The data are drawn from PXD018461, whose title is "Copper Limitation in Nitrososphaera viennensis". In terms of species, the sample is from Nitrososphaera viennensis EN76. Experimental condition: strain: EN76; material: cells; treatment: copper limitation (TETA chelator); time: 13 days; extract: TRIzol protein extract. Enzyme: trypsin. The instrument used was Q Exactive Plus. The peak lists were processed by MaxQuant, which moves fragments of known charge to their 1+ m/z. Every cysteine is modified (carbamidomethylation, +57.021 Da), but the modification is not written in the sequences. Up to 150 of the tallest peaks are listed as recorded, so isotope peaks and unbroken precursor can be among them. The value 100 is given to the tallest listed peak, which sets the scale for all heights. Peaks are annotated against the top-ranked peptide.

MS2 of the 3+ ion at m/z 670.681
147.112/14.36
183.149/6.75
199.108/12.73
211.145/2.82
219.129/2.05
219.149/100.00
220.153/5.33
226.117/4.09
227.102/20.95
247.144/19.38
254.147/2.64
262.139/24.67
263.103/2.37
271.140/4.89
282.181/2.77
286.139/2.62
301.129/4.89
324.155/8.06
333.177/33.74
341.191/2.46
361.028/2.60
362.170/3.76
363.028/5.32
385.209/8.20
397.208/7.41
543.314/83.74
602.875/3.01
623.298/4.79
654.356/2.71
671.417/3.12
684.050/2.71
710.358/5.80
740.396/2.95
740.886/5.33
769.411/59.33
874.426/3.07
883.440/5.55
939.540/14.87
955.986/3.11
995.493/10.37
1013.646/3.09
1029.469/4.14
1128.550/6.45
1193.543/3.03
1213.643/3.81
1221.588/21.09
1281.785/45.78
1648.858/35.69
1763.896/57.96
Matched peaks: 147.112 is y1; 262.139 is y2; 333.177 is y3; 543.314 is y5; 769.411 is y7; 385.209 is y7^2+; 1648.858 is y16; 1763.896 is y17; 955.986 is y18^2+; 247.144 is b2; 362.170 is b3; 1128.550 is b11; 219.149 is a2; 183.149 is int. LP-28; 199.108 is int. PE-28; 211.145 is int. LP; 227.102 is int. PE; 263.103 is int. FD; 282.181 is int. PIA; 286.139 is int. DGL; 324.155 is int. PEP; 397.208 is int. GLPE; 220.153 is a2 iso1
ID: VFDGLGRPNDGLPEPIADK
Assignment confidence: 99%
Mods: none
Formula: C89H140N24O29
Theoretical neutral mass: 2009.0218 Da
Intensity explained: 75%
Species: Nitrososphaera viennensis